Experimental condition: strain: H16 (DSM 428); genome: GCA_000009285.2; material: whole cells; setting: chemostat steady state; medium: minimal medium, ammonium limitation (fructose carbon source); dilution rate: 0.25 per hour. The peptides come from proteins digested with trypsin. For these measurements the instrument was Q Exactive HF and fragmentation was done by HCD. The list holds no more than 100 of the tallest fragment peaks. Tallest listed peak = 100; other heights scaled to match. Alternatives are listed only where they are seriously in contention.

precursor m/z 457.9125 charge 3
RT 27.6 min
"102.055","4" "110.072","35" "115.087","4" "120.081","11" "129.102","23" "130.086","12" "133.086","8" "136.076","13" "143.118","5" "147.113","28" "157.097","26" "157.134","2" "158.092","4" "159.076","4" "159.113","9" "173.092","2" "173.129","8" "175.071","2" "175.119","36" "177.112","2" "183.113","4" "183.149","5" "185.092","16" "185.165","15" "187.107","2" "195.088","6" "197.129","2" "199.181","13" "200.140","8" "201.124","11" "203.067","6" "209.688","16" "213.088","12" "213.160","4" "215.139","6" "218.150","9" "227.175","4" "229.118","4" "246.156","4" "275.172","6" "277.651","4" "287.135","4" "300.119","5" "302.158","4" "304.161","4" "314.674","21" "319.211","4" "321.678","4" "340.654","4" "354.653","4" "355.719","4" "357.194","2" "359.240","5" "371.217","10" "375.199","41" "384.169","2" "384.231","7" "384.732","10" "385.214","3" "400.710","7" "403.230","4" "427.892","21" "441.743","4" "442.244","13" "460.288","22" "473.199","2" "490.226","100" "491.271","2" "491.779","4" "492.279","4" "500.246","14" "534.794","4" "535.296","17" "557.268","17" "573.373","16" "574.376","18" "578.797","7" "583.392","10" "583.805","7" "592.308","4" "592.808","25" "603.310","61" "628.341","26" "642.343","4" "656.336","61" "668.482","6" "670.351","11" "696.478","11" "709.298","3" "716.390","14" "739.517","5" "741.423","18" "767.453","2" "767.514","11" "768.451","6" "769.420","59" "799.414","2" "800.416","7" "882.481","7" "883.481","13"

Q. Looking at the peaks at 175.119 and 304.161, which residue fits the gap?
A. A residue mass of 129.043, that of glutamate (E), matches the observed gap of 129.042.

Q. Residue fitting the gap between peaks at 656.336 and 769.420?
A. The difference is 113.084, which corresponds to leucine or isoleucine (L/I), residue mass 113.084.

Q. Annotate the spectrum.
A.
102.055: imm. E
158.092: y(1)-NH3
175.119: y(1)
201.124: a(2)
229.118: b(2)
287.135: y(2)-NH3
302.158: y(5) 2+
304.161: y(2)
375.199: y(3)
473.199: y(4)-NH3
490.226: y(4)
500.246: b(4)
557.268: b(5)
603.310: y(5)
628.341: a(6)
656.336: b(6)
716.390: y(6)
741.423: a(7)
769.420: b(7)

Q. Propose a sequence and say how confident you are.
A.
1. VERN[+0.9840]GVLIDAER	secure, 98%